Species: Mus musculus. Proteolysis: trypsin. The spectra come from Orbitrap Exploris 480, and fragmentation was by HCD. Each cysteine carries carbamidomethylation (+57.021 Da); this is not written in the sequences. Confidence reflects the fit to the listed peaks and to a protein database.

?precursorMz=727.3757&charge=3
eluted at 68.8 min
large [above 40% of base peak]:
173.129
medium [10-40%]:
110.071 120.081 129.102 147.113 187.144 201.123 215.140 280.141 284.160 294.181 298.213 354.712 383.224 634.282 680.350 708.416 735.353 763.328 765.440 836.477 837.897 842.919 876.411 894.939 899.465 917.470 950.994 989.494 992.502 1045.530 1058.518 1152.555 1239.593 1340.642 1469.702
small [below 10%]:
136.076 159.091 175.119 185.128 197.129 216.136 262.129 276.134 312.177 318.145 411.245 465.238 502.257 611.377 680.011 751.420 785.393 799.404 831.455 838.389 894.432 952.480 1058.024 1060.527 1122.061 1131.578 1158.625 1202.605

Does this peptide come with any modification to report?
Negative.

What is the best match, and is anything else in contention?
#1 AAHPNLNLFAAGHDGGMIVFK [very high]

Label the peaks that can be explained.
147.113 (y1) | 294.181 (y2) | 197.129 (y3^2) | 751.420 (y7) | 502.257 (y9^2) | 1060.527 (y10) | 1131.578 (y11) | 1202.605 (y12) | 950.994 (y18^2) | 280.141 (b3) | 831.455 (b8) | 837.897 (b17^2) | 894.432 (b18^2) | 129.102 (y1-H2O) | 262.129 (b3-H2O) | 1469.702 (b15-NH3) | 735.353 (b15-NH3^2) | 110.071 (imm. H) | 120.081 (imm. F) | 894.939 (b18^2 isotope)

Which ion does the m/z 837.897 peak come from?
m/z 837.897 is assigned as b17^2, that is, the first 17 residues (AAHPNLNLFAAGHDGGM), charge 2+.

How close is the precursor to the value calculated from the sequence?
The theoretical value, m/z 727.3738, yields a relative error of +2.6 ppm.

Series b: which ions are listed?
b3, b8, b17 and b18.

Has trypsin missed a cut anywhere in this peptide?
No, none.